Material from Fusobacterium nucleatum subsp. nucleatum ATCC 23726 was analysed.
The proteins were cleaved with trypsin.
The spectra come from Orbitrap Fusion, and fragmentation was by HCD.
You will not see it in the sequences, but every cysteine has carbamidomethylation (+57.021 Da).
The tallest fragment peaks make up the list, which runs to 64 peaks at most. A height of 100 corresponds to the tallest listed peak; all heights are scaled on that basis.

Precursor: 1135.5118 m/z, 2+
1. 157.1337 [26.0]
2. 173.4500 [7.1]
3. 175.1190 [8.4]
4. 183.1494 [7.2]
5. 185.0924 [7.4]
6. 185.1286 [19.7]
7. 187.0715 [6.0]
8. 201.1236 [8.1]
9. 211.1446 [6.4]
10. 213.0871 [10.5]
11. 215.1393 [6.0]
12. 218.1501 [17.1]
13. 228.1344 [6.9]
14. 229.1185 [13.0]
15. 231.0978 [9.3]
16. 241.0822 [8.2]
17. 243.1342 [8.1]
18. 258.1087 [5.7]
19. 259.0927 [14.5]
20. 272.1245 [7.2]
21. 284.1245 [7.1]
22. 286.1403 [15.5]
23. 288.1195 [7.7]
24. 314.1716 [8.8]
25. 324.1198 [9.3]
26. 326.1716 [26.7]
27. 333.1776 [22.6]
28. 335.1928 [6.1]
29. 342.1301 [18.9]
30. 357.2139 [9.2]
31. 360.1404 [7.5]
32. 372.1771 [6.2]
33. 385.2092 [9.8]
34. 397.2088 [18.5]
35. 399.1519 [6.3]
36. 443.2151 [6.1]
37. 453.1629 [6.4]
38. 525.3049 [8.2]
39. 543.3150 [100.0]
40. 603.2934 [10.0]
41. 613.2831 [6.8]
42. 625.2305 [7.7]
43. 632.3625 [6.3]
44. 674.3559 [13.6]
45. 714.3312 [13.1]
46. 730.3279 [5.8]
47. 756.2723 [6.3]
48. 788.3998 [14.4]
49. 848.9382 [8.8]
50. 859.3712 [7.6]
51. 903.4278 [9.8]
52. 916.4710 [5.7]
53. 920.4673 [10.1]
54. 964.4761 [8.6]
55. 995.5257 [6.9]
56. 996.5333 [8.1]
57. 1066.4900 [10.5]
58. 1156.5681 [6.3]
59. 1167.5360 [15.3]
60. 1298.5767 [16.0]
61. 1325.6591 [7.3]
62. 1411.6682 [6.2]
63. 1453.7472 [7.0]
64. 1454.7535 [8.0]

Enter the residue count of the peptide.
A total of 20 residues.

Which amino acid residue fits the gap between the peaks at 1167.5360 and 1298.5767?
A difference of 131.0407 is observed; it matches methionine (M), residue mass 131.0405.

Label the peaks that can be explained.
y5 = 543.32, PID internal = 326.17, a2 = 157.13, y3 = 333.18, b2 = 185.13, EET-H2O internal = 342.13, PIDA internal = 397.21, y2 = 218.15, y11 = 1298.58, y10 = 1167.54, EE internal = 259.09, y7 = 788.40, y6 = 674.36, ID internal = 229.12, ET-H2O internal = 213.09, y9 = 1066.49, y8 = 903.43, ET internal = 231.10, b3 = 314.17, EE-H2O internal = 241.08, y5-H2O = 525.30, IE internal = 243.13, y2-NH3 = 201.12, TEG internal = 288.12, b8 = 859.37, EET internal = 360.14, PI-CO internal = 183.15, PI internal = 211.14, IEE internal = 372.18, y12 = 1411.67, b4 = 443.22, IE-CO internal = 215.14, EG internal = 187.07, b7 = 730.33

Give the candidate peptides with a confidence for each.
AIEETEGEIMTYDNMPIDAK
Certainty: 99%

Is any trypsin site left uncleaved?
No, none.

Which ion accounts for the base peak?
m/z 543.3150: y5, the last 5 residues (PIDAK), charge 1+.

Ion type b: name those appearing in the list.
b2, b3, b4, b7 and b8.

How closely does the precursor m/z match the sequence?
m/z calculated: 1135.5138. Resulting error: -1.7 ppm.